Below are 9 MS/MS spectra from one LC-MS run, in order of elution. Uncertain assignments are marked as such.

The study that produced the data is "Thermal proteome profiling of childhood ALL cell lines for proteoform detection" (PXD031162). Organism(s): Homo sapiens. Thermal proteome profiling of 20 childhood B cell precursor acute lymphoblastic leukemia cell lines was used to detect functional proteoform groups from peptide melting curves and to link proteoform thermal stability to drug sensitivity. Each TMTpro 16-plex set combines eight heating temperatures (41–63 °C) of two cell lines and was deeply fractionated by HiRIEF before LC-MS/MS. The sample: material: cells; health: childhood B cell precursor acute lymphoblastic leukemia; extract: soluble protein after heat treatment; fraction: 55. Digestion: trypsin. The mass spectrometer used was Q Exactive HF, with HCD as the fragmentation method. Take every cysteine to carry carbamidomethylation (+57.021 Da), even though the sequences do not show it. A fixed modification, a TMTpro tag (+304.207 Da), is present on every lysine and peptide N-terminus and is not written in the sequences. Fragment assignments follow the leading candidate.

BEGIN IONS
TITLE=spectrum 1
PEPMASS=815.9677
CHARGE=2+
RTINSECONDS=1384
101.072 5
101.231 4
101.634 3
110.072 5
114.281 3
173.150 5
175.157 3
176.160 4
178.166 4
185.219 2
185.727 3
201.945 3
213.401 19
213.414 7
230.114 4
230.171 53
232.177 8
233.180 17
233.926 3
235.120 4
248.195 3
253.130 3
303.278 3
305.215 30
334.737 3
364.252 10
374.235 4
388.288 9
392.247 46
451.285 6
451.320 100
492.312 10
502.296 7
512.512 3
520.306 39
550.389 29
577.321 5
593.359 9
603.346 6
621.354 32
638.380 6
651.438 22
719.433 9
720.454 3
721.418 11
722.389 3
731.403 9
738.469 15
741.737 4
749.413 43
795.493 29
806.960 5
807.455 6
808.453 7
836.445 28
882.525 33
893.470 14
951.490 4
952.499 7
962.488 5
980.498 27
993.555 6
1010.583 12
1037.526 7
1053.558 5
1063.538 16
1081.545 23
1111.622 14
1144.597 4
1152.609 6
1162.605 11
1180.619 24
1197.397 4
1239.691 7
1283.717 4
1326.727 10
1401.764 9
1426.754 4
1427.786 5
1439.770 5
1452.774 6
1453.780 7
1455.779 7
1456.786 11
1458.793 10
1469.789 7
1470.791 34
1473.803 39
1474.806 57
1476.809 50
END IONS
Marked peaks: y1 +K at 451.320; y2 +V at 550.389; y3 +T at 651.438; y4 +S at 738.469; y5 +G at 795.493; y6 +S at 882.525; y7 +Q at 1010.583; y8 +T at 1111.622; y9 +Q at 1239.691; b1 +S at 392.247; b2 +Q at 520.306; b3 +T at 621.354; b4 +Q at 749.413; b5 +S at 836.445; b6 +G at 893.470; b7 +S at 980.498; b8 +T at 1081.545; b9 +V at 1180.619; y4-18 at 720.454; y7-17 at 993.555; b2-18 at 502.296; b3-18 at 603.346; b4-18 at 731.403; b7-18 at 962.488; b8-18 at 1063.538; b9-18 at 1162.605; a1 at 364.252; a2 at 492.312; a3 at 593.359; a4 at 721.418; a5 at 808.453; a7 at 952.499; a8 at 1053.558; prec-18^2 at 806.960; prec-17^2 at 807.455; QT internal at 230.114; imm(Q) at 101.072; whole tag at 305.215
Proposed sequence: SQTQSGSTVK
How sure: very high, 99%
Error: +1.6 ppm; Taxon: Achromobacter lyticus

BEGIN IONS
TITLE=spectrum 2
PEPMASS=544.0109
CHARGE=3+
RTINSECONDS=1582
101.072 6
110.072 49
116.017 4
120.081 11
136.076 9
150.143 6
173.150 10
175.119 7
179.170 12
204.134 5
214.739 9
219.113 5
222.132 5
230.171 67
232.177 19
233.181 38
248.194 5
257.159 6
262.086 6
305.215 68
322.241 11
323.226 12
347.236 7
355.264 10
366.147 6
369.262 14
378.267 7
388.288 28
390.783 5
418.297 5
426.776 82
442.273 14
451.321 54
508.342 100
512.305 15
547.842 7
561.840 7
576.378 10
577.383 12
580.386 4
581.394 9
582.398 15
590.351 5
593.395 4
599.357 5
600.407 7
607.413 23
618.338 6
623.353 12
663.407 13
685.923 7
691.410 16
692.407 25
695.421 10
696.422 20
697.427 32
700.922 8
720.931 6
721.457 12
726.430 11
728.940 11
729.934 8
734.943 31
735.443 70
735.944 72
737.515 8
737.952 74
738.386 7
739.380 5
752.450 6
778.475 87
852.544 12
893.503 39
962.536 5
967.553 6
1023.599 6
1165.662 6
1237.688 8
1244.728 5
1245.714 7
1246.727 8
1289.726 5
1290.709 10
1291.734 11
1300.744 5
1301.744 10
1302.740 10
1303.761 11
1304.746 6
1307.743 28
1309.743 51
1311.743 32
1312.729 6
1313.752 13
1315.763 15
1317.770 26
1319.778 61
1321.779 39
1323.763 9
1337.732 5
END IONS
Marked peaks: y1 +K at 451.321; y2 +G at 508.342; y3 +V at 607.413; y4 +N at 721.457; y5 +G at 778.475; y6 +N[Deamidated] at 893.503; b1 +K at 737.515; b1^2 at 369.262; b2 +N[Deamidated] at 852.544; b2^2 at 426.776; b4 +GN at 1023.599; b4^2 at 512.305; b5^2 +V at 561.840; b6^2 +G at 590.351; whole tag at 305.215
Proposed sequence: KN[Deamidated]GNVGK
How sure: very high, 99%
Error: +4.7 ppm; Taxon: Homo sapiens

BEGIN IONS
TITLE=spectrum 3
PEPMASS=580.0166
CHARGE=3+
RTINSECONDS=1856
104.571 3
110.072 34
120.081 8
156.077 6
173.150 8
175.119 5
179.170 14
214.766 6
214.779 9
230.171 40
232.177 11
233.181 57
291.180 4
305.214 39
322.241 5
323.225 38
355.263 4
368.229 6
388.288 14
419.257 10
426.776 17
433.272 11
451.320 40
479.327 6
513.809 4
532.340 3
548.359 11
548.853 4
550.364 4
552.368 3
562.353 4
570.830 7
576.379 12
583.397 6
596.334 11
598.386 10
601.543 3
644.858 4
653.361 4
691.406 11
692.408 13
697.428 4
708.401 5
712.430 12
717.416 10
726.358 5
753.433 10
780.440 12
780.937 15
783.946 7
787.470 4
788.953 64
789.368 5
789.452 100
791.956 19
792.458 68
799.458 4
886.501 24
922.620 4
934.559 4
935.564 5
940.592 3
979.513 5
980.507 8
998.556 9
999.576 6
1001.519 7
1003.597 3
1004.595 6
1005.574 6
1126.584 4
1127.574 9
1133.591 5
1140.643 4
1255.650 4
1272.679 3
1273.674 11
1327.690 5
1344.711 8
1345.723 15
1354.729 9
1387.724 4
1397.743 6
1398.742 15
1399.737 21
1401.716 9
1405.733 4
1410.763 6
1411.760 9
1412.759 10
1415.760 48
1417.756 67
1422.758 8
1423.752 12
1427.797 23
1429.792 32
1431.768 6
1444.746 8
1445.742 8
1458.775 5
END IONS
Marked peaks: y1 +K at 451.320; y2 +F at 598.386; y3 +N at 712.430; y4 +S at 799.458; y5 +S at 886.501; y6 +N[Deamidated] at 1001.519; b2^2 +KN[Deamidated] at 426.776; b4^2 +SS at 513.809; b5 +N at 1140.643; b5^2 at 570.830; y2-17^2 at 291.180; imm(F) at 120.081; whole tag at 305.214
Proposed sequence: KN[Deamidated]SSNFK
How sure: high, 90%
Error: +2.1 ppm; Taxon: Homo sapiens

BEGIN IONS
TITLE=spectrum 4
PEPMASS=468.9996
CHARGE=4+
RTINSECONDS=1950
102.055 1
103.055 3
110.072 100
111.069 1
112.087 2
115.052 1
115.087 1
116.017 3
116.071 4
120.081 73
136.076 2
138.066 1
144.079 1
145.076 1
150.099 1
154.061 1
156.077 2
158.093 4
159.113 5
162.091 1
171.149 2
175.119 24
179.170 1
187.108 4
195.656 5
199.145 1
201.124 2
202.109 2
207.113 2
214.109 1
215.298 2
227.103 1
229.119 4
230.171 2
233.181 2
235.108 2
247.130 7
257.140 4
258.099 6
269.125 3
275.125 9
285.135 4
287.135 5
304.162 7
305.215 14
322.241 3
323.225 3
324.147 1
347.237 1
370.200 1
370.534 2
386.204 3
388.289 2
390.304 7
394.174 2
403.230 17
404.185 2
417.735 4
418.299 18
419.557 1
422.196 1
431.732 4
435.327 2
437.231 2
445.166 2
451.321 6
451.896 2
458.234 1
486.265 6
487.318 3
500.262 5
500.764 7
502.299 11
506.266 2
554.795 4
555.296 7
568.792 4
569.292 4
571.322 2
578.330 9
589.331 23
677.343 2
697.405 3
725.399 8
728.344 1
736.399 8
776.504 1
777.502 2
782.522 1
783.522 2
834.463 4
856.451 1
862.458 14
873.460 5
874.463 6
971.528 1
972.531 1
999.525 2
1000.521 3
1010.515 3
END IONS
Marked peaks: y1 +R at 175.119; y2 +E at 304.162; y3 +V at 403.230; y4 +V at 502.299; y5 +S at 589.331; y6 +F at 736.399; y7 +H at 873.460; y7^2 at 437.231; y8 +H at 1010.515; b1 +I at 418.299; b2 +C at 578.330; b3 +F at 725.399; b4 +H at 862.458; b4^2 at 431.732; b5 +H at 999.525; b5^2 at 500.262; b6^2 +H at 568.792; y1-17 at 158.093; y2-17 at 287.135; y3-17 at 386.204; y5-18 at 571.322; a1 at 390.304; a3 at 697.405; a4 at 834.463; a5 at 971.528; SV-28 internal at 159.113; VV-28 internal at 171.149; SV internal at 187.108; VV internal at 199.145; VE-28 internal at 201.124; FS-28 internal at 207.113; VE internal at 229.119; FS internal at 235.108; HH-28 internal at 247.130; FH-28 internal at 257.140; HH internal at 275.125; FH internal at 285.135; FHH internal at 422.196; CFH internal at 445.166; imm(E) at 102.055; imm(H) at 110.072; imm(R-17) at 112.087; imm(F) at 120.081; whole tag at 305.215; b5^2+i at 500.764; b6^2+i at 569.292; y7+i at 874.463; a5+i at 972.531; b5+i at 1000.521
Proposed sequence: ICFHHHFSVVER with an M+1 precursor
How sure: very high, 99%
Taxon: Homo sapiens

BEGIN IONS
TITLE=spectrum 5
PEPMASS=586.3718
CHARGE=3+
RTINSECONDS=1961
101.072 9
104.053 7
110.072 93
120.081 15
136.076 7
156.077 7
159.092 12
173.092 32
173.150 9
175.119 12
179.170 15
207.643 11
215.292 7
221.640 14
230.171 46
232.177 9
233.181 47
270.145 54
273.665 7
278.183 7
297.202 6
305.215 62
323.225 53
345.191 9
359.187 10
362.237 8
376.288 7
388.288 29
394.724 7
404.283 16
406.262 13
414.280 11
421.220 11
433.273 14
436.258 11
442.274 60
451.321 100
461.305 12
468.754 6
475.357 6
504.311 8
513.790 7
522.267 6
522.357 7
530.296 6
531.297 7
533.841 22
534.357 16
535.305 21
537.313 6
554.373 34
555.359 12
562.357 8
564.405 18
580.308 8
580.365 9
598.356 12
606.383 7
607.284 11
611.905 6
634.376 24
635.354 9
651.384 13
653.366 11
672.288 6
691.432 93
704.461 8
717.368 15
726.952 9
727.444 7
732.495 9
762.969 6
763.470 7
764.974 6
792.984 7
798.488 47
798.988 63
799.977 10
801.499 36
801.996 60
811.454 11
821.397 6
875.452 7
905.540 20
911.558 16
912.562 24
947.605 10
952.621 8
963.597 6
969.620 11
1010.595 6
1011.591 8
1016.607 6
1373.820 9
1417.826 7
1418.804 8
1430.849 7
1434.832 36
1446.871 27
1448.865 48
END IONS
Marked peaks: y1 +K at 451.321; y3 +PE[Methyl] at 691.432; y5^2 +VK at 611.905; b1 +T at 406.262; b2 +E at 535.305; b3 +V at 634.376; b4^2 +K at 533.841; a3 at 606.383; prec-18^3 at 580.365; whole tag at 305.215
Proposed sequence: TEVKPE[Methyl]K
How sure: low, 45%
Close rivals: something unlisted [low, 55%]

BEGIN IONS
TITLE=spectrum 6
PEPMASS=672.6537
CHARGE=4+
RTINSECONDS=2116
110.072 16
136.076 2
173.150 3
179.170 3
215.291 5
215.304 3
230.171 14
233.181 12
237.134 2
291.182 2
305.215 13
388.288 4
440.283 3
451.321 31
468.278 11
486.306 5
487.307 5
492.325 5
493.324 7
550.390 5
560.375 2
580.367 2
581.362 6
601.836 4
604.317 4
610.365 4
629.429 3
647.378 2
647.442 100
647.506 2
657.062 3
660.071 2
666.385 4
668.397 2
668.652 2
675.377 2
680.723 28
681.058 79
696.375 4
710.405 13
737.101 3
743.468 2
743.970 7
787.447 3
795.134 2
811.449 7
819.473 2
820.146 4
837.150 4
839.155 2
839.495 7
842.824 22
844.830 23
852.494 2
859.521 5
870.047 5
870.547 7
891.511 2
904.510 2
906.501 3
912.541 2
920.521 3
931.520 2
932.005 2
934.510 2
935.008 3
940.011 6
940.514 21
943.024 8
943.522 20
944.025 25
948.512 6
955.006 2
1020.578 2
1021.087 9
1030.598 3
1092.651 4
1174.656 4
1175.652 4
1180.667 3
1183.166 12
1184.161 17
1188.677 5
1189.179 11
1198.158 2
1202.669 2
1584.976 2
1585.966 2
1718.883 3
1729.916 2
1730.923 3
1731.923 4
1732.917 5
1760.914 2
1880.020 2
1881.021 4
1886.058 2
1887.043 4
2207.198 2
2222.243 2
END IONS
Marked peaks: y1 +K at 451.321; y2 +V at 550.390; y3 +P at 647.442; y5 +PD at 859.521; y8^2 +PPK at 743.468; y10^2 +PR at 870.047; y10^3 at 580.367; b1 +Y at 468.278; b2 +L at 581.362; b3 +E at 710.405; b4 +T at 811.449; b5 +H at 948.512; b12^2 at 1020.578; b12^3 at 680.723; y3-18 at 629.429; a1 at 440.283; a5 at 920.521; PPKPD internal at 839.495; imm(H) at 110.072; imm(Y) at 136.076; whole tag at 305.215; b12^3+i at 681.058; y8^2+i at 743.970; y10^2+i at 870.547; b12^2+i at 1021.087
Proposed sequence: YLETHPRPPKPDPVK with an M+1 precursor
How sure: high, 90%
Taxon: Homo sapiens

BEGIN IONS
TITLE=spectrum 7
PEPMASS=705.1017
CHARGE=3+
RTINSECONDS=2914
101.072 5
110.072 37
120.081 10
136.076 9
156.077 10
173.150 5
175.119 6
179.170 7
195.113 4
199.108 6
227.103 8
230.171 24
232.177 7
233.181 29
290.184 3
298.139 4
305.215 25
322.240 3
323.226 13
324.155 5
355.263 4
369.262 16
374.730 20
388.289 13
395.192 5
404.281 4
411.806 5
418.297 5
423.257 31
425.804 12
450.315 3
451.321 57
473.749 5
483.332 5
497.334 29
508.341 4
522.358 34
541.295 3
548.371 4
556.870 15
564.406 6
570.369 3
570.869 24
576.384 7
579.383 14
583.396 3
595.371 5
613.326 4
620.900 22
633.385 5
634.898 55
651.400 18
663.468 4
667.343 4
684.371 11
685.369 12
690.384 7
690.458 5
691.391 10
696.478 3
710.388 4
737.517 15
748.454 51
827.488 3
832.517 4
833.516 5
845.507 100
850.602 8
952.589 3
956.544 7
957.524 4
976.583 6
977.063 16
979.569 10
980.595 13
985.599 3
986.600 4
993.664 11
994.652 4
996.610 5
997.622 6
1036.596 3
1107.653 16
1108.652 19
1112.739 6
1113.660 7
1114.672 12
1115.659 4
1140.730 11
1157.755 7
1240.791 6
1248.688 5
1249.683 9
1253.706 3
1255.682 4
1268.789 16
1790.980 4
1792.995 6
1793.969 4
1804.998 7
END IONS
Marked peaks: y1 +K at 451.321; y2 +A at 522.358; y3 +E at 651.400; y4 +P at 748.454; y4^2 at 374.730; y5 +P at 845.507; y5^2 at 423.257; b1 +K at 737.517; b1^2 at 369.262; b2 +I at 850.602; b2^2 at 425.804; b3 +E[Methyl] at 993.664; b3^2 at 497.334; b4 +F at 1140.730; b4^2 at 570.869; b5 +Q at 1268.789; b5^2 at 634.898; y3-18 at 633.385; y5-18 at 827.488; y6-17 at 956.544; a4 at 1112.739; a5 at 1240.791; PP internal at 195.113; PE-28 internal at 199.108; PE internal at 227.103; PEA internal at 298.139; PPE internal at 324.155; PPEA internal at 395.192; imm(Q) at 101.072; imm(F) at 120.081; whole tag at 305.215
Proposed sequence: KIE[Methyl]FQPPEAK
How sure: high, 90%
Error: +3.2 ppm; Taxon: Homo sapiens

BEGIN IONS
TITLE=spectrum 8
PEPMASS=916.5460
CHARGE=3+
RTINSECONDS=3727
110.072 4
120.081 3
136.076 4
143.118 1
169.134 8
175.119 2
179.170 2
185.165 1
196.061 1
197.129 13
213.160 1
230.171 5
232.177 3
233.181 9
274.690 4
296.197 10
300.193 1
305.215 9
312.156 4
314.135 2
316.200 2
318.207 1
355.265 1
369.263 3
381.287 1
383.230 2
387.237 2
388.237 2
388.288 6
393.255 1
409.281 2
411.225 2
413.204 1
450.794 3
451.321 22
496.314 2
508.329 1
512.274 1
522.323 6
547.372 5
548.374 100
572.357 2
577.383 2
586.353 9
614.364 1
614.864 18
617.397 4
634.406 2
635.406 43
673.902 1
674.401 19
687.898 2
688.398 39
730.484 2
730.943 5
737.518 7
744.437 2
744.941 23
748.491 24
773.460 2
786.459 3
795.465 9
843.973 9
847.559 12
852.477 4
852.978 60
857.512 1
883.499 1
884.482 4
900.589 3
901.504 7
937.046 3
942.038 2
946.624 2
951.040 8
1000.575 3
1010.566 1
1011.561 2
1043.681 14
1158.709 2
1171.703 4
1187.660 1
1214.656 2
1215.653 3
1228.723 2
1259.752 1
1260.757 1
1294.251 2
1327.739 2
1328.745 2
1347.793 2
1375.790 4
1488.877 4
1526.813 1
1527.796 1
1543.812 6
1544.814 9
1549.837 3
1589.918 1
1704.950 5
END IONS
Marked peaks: y1 +K at 451.321; y2 +P at 548.374; y2^2 at 274.690; y3 +S at 635.406; y3^2 at 318.207; y4 +L at 748.491; y5 +V at 847.559; y6 +V at 946.624; y7 +P at 1043.681; y8 +D at 1158.709; y9 +T at 1259.752; b1 +K at 737.518; b1^2 at 369.263; b2 +Y at 900.589; b2^2 at 450.794; b3^2 +E[Methyl] at 522.323; b4 +Q at 1171.703; b4^2 at 586.353; b5 +G at 1228.723; b5^2 at 614.864; b6 +F at 1375.790; b6^2 at 688.398; b7 +I at 1488.877; b7^2 at 744.941; b8 +T at 1589.918; b8^2 at 795.465; b9 +D at 1704.950; b9^2 at 852.978; b10^2 +P at 901.504; b11^2 +V at 951.040; b12^2 +V at 1000.575; y3-18 at 617.397; y4-18 at 730.484; b8-18^2 at 786.459; b9-18^2 at 843.973; b11-18^2 at 942.038; a6 at 1347.793; PV-28 internal at 169.134; VL-28 internal at 185.165; PV internal at 197.129; VL internal at 213.160; PVV internal at 296.197; VLS internal at 300.193; DPV internal at 312.156; TDP internal at 314.135; PVVL internal at 409.281; DPVV internal at 411.225; TDPV internal at 413.204; PVVLS internal at 496.314; imm(F) at 120.081; imm(Y) at 136.076; whole tag at 305.215; y9+i at 1260.757
Proposed sequence: KYE[Methyl]QGFITDPVVLSPK
How sure: high, 90%
Error: +2.6 ppm; Taxon: Homo sapiens

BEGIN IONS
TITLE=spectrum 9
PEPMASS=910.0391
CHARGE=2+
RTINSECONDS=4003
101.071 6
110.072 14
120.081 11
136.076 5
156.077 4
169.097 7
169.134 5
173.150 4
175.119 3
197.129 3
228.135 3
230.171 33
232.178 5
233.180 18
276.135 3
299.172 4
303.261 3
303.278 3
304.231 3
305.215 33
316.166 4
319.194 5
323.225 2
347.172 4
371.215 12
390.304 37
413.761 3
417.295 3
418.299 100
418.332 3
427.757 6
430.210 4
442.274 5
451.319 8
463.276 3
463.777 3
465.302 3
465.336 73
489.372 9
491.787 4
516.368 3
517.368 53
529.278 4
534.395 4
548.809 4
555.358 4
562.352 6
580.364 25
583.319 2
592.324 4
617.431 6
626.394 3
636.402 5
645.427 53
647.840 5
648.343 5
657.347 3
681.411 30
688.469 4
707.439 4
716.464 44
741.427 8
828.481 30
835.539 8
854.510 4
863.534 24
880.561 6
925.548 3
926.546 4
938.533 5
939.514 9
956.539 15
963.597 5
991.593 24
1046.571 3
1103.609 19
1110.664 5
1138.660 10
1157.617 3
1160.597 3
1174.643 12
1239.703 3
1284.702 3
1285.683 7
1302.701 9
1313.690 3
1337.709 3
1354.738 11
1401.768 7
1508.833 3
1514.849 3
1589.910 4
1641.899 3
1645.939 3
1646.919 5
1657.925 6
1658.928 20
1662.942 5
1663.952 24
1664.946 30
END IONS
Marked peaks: none
Proposed sequence: no peptide assigned